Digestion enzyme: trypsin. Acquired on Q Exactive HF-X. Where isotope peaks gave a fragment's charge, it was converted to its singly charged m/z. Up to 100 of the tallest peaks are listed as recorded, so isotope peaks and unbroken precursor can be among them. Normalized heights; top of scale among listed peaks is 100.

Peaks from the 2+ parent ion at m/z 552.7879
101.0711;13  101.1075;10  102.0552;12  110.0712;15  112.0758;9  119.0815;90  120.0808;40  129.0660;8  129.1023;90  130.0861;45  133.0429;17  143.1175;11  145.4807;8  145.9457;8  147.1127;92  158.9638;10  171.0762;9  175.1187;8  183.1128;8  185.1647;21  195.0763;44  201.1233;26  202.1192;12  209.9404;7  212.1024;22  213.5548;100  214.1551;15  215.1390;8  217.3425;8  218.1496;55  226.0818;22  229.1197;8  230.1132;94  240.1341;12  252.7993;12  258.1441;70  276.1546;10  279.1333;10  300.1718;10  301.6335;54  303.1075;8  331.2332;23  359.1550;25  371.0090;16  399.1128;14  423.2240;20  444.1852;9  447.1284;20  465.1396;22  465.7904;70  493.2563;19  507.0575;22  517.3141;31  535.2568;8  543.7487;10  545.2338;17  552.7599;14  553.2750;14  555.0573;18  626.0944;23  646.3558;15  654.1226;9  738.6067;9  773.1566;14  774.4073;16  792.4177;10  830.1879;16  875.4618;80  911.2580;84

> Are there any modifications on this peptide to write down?
No modification to report.

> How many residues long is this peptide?
The peptide has 9 residues.

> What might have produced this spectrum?
TQTQEWIAK, probability 99%

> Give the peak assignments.
ion	m/z
b2	230.11
y1	147.11
y1-H2O	129.10
y7	875.46
y2	218.15
y1-NH3	130.09
y4	517.31
y2-NH3	201.12
int. TQE	359.16
y3	331.23
b2-H2O	212.10
y8-H2O 2+	493.26
int. TQEW	545.23
y6	774.41
y5	646.36
imm Q	101.07
imm E	102.06
a2	202.12
imm K	101.11
int. QEW	444.19

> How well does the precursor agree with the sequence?
m/z (calc) = 552.7878; error = +0.1 ppm.

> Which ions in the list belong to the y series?
y1, y2, y3, y4, y5, y6 and y7.